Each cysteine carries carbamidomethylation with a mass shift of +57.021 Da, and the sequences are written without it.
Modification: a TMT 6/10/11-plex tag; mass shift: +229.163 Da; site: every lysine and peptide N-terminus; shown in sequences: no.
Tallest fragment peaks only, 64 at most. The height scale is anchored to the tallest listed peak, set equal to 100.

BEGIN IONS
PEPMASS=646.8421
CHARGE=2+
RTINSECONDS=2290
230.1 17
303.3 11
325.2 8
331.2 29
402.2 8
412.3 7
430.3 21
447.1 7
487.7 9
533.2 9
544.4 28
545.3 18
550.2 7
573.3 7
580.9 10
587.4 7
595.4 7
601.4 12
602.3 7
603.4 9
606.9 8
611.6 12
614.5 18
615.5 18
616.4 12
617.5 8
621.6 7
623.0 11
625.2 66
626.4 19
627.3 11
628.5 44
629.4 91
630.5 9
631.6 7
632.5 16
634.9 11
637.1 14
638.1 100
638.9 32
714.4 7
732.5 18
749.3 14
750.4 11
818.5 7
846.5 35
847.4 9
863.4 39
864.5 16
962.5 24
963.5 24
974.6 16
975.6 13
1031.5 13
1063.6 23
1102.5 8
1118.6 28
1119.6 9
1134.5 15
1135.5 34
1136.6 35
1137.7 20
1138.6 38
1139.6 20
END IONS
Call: TVNTSNQGSR
Certainty: secure, 99%
Mods: only the fixed ones; Theoretical neutral mass: 1291.6683 Da; Share of listed intensity explained: 36%; Cleavages seen: 8 of 9; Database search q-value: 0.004; Termini: one end was not made by the enzyme
Fragment ions: y7 (749.3) | y8 (863.4) | y9 (962.5) | b1 (331.2) | b2 (430.3) | b3 (544.4) | b5 (732.5) | b6 (846.5) | b7 (974.6) | b8 (1031.5) | b9 (1118.6) | b2-H2O (412.3) | b5-H2O (714.4) | a1 (303.3) | a2 (402.2) | a6 (818.5) | parent-H2O++ (638.1) | b6 iso1 (847.4) | y8 iso1 (864.5) | b9 iso1 (1119.6)

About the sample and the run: The sample under study is from Homo sapiens. The digest was prepared with trypsin. The peptide ions were fragmented by CID; the mass spectrometer was Orbitrap Fusion. Fragment masses are of low resolution, good to about 0.5 m/z.